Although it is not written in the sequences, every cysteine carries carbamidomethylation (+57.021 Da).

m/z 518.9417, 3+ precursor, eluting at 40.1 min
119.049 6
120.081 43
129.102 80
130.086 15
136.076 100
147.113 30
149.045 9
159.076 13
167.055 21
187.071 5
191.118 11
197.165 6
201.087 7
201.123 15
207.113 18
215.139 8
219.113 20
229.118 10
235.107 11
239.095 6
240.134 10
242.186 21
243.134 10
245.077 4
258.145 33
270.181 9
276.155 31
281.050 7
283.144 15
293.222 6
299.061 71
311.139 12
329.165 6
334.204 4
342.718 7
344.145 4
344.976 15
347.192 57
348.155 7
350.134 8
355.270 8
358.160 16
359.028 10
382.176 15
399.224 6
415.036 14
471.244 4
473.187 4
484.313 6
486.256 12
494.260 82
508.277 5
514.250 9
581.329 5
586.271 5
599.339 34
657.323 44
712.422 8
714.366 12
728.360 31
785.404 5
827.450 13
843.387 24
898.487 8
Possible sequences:
  IKIEDLDAYFAEK - 99%
Calculated mass: 1553.7977 Da
Matched intensity: 79%
Protein: Glycine--tRNA ligase (glyS, C7GAH5)
Residues: 450-462
Peak labels:
120.081: imm F
129.102: y1-H2O
130.086: y1-NH3
136.076: imm Y
147.113: y1
159.076: internal DA-CO
187.071: internal DA
191.118: internal FA-CO
201.087: internal AE
201.123: internal DL-CO
207.113: internal AY-CO
215.139: internal IE-CO
219.113: internal FA
229.118: internal DL
235.107: internal AY
242.186: b2
243.134: internal IE
245.077: internal ED
258.145: y2-H2O
276.155: y2
283.144: internal YF-CO
311.139: internal YF
329.165: y5^2+
344.145: internal DLD
347.192: y3
348.155: internal FAE
350.134: internal DAY
355.270: b3
358.160: internal IED
382.176: internal AYF
471.244: internal IEDL
473.187: internal EDLD
484.313: b4
486.256: internal KIED
494.260: y4
581.329: b5-H2O
599.339: b5
657.323: y5
712.422: b6
728.360: y6
827.450: b7
843.387: y7
898.487: b8

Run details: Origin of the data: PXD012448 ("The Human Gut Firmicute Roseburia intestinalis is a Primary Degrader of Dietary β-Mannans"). The sample was taken from Roseburia intestinalis L1-82. The sample: strain: L1-82; genome: PRJNA30005; medium: YCFA with 0.5% glucose; time: mid-exponential phase. The sample was digested using trypsin. MS/MS on Q Exactive, fragmentation by HCD.